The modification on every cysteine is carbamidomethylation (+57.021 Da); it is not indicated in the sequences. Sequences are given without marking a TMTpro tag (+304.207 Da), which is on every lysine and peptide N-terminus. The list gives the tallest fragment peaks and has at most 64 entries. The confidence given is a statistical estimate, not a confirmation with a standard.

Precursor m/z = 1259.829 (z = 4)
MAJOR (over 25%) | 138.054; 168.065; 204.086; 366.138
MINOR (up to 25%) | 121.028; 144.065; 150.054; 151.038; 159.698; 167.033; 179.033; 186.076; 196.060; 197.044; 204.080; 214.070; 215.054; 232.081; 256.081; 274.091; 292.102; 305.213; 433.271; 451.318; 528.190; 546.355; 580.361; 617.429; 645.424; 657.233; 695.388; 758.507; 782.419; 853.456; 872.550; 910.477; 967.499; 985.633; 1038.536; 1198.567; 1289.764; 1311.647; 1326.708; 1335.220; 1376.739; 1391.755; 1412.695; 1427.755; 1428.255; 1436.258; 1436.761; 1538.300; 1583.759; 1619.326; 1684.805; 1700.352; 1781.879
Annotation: ox HexNAc fragment 138.054; ox HexNAc fragment 144.065; ox HexNAc-2H2O 168.065; ox HexNAc-H2O 186.076; ox HexNAc 204.086; ox NeuAc-H2O 274.091; ox NeuAc 292.102; tag ion 305.213; ox HexHexNAc 366.138; b1 433.271; y1 451.318; ox Hex2HexNAc 528.190; b2 546.355; y2 580.361; a3 617.429; b3 645.424; ox HexHexNAcNeuAc 657.233; y3 695.388; b4 758.507; y4 782.419; y5 853.456; b5 872.550; y6 910.477; y7 967.499; b6 985.633; y8 1038.536; y9 1198.567; y10 1311.647; Y0^2 1335.220; y11 1412.695; Y1^2 1436.761; Y2^2 1538.300; y13 1583.759; Y3^2 1619.326; y14 1684.805; Y4^2 1700.352
Peptide candidates: {"QLVLN[Glycan:HexNAc4Hex6NeuAc2]LTGNTLCAGGASDEK": "probable, 90%"}
Formula: C191[13C]14H341N33[15N]4O104S; Calculated monoisotopic mass: 5035.2604 Da; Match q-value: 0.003; Protein match: Podocalyxin (PODXL, O00592); Position in protein: 356-375

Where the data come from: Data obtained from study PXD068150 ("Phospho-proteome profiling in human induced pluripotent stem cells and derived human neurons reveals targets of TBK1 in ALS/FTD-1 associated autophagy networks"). Sample source (organism): Homo sapiens. Conditions of this sample: method: TMTpro 18-plex, Orbitrap HCD MS2. Peptides were produced with trypsin as the protease. Peptides were fragmented with HCD.